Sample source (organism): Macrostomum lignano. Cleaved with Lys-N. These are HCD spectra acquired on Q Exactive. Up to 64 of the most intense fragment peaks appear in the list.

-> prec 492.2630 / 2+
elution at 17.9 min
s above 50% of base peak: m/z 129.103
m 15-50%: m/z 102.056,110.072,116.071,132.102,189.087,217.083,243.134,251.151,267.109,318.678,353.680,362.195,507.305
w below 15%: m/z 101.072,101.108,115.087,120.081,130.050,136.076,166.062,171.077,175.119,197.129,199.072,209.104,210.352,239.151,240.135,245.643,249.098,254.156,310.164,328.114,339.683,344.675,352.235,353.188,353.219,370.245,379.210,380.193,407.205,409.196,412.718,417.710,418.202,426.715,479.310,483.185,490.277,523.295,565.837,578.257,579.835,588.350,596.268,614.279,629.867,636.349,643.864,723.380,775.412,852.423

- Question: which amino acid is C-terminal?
  Leucine or isoleucine, L/I.

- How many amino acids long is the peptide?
  Residue count: 8.

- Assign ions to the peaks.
  m/z 101.072: imm. Q
m/z 101.108: a1
m/z 102.056: imm. E
m/z 110.072: imm. H
m/z 132.102: y1
m/z 189.087: int ES-CO
m/z 199.072: int ES-H2O
m/z 217.083: int ES
m/z 239.151: b2-H2O
m/z 240.135: b2-NH3
m/z 243.134: y2-H2O
m/z 245.643: b4-NH3++
m/z 249.098: int HE-H2O
m/z 251.151: int IH
m/z 254.156: b4++
m/z 267.109: int HE
m/z 310.164: b5-NH3++
m/z 318.678: b5++
m/z 352.235: b3-H2O
m/z 353.188: b6-H2O++
m/z 353.219: b3-NH3
m/z 353.680: b6-NH3++
m/z 362.195: b6++
m/z 370.245: b3
m/z 379.210: int QIH
m/z 380.193: int IHE
m/z 417.710: b7-H2O++
m/z 418.202: b7-NH3++
m/z 426.715: b7++
m/z 479.310: a4
m/z 483.185: int HESE
m/z 490.277: b4-NH3
m/z 507.305: b4
m/z 596.268: y5-H2O
m/z 614.279: y5
m/z 636.349: b5
m/z 723.380: b6
m/z 852.423: b7

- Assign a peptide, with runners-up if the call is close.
  KQIHESEL - 99%

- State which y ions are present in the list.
  y1 and y5.

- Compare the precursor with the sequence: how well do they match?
  Calc. m/z 492.2615, error +3.1 ppm.

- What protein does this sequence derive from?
  IF rod domain-containing protein (A0A1I8GUV3), residues 309 to 316 (not unique: other genes encoding it, 6).